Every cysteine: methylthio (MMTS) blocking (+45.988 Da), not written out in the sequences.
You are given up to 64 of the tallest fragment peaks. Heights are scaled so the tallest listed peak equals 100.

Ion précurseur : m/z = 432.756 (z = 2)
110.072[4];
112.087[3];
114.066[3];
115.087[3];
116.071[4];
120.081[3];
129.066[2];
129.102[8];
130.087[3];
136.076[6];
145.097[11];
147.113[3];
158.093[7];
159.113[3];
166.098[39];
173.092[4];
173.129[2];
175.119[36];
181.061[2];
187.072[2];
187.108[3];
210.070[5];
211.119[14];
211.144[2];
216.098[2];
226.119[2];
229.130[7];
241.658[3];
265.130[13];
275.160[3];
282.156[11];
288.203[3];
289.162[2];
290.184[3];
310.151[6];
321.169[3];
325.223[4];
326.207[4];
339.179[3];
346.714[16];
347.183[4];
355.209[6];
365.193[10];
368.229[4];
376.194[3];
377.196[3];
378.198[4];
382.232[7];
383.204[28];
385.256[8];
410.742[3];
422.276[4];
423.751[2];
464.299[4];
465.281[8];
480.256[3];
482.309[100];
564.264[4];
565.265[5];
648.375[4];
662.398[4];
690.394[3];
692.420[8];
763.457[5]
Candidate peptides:
  ERPPPIR, confident
Modifications: none | Molecular formula: C38H65N13O10 | Share of listed intensity explained: 48% | Backbone bonds with an ion: 5 of 6 | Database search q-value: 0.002 | Protein match: Serine/threonine-protein kinase sax-1 (sax-1, Q2L6W9) | Species: Caenorhabditis elegans | Order taken from the database: E1-R2
Ion assignments: 112.09 Imm-R-NH3, 158.09 y1-NH3, 175.12 y1, 211.14 internal PI, 241.66 y4++, 288.20 y2, 289.16 b5++, 290.18 y5++, 355.21 a3, 365.19 b3-H2O, 383.20 b3, 385.26 y3, 423.75 precursor-H2O++, 464.30 y4-H2O, 465.28 y4-NH3, 480.26 b4, 482.31 y4, 662.40 a6, 690.39 b6

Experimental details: The study's record names Caenorhabditis elegans and Homo sapiens. Conditions of this sample: strain: HEK293; material: cells; genotype: HA::AdipoR2 stable expression; extract: anti-HA immunoprecipitate; method: Q Exactive HF, HCD. Proteins were subjected to digestion with trypsin. Peptide fragmentation: HCD.